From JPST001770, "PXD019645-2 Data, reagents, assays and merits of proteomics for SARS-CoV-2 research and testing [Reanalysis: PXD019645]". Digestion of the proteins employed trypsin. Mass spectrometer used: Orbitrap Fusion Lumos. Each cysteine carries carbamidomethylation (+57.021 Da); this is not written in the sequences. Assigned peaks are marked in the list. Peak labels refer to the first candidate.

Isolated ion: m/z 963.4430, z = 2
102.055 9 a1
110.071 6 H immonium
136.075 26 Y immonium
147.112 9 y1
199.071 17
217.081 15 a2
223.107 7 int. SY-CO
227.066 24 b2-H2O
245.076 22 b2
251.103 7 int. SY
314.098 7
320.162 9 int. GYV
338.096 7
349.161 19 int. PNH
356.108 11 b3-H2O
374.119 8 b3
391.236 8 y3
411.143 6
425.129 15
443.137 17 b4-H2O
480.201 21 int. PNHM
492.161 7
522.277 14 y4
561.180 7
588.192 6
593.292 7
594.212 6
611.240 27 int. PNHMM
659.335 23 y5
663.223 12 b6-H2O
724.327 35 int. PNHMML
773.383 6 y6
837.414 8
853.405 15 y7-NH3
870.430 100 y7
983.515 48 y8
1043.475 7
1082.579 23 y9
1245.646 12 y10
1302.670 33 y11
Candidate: EDESYGYVLPNHMMLK, probability 0.99
Mods: none | Molecular formula: C85H128N20O27S2 | Matched intensity: 85% | Backbone bonds with an ion: 12 of 15 | Stretches of unproven order: E1-D2, S4-Y5, M14-L15